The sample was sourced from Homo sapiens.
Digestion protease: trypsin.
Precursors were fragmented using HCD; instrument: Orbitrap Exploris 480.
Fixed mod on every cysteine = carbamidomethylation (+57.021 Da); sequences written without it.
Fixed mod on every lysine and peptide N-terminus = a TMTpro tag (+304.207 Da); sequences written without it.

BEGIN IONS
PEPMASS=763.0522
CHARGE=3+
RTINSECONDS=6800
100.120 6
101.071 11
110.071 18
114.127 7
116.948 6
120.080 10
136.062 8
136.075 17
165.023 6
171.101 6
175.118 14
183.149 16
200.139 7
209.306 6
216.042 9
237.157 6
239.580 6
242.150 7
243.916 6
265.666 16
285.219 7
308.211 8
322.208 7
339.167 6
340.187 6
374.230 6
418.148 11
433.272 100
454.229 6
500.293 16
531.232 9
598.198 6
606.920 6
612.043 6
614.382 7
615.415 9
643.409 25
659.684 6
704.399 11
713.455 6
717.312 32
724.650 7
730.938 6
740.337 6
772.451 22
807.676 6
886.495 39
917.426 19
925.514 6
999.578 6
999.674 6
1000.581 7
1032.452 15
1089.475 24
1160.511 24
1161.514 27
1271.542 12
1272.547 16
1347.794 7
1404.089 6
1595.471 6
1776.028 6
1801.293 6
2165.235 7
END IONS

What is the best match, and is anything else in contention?
QPLENLQAGDSIWIY[Phospho]R - 99%

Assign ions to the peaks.
immonium Q (101.07), immonium Y (136.08), y(1) (175.12), immonium Y(ph) (216.04), internal LQ (242.15), internal PLE (340.19), y(2) (418.15), b(1) (433.27), internal PLEN (454.23), y(3) (531.23), a(3) (615.42), b(3) (643.41), y(4) (717.31), b(4) (772.45), b(5) (886.50), y(6) (917.43), b(6) (999.58), b(6) iso1 (1000.58), y(7) (1032.45), y(8) (1089.48), y(9) (1160.51), y(9) iso1 (1161.51), y(10)-17 (1271.54), y(10)-17 iso1 (1272.55)

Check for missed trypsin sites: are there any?
No missed cleavages.